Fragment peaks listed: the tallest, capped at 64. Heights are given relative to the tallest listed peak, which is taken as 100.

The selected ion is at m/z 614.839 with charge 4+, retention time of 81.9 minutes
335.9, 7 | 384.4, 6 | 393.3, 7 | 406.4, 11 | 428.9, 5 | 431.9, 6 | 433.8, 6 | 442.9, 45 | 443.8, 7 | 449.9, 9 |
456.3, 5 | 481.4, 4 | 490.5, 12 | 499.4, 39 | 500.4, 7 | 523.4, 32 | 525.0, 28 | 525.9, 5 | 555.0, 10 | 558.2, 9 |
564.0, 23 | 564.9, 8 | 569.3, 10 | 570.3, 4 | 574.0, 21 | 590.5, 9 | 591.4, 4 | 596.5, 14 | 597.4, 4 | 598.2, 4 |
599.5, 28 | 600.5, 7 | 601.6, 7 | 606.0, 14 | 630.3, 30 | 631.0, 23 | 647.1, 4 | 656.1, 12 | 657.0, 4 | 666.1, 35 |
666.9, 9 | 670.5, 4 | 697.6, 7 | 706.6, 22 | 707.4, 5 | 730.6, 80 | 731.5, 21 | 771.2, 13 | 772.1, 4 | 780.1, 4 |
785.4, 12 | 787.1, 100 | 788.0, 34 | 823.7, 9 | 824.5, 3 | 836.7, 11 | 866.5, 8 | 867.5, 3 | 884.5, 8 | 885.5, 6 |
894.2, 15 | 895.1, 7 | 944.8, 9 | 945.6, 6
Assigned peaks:
y7++: 406.4
y8++: 449.9
y9++: 523.4
y10++: 574.0
y12++: 666.1
y13++: 730.6
y14++: 787.1
y15++: 836.7
y15+++: 558.2
y16++: 894.2
y16+++: 596.5
y17++: 944.8
b4: 456.3
b5: 569.3
b6: 670.5
b7: 785.4
b8: 884.5
b8++: 442.9
b9++: 499.4
b10++: 564.0
b11++: 599.5
b12++: 656.1
b13++: 706.6
b14++: 780.1
b15++: 823.7
b8-H2O: 866.5
b11-H2O++ or y16-H2O+++: 590.5
y11++ or y17+++: 630.3
b5 iso1: 570.3
Top candidate: RVEALTDVIEAITFSTQHLANK (90%)
Mods: none
Elemental formula: C108H178N30O35
Cleavages seen: 12 of 21
Precursor neutral mass: 2455.327 Da
Peptide ends: one end was not made by the enzyme
Residues whose order the peaks leave open: R1-A4, T16-K22

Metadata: Species in the dataset: Streptococcus agalactiae FSL S3-026 and Streptococcus dysgalactiae subsp. equisimilis SK1249. Proteolysis was carried out with trypsin. Low-resolution MS/MS; allow 0.5 m/z on fragment masses.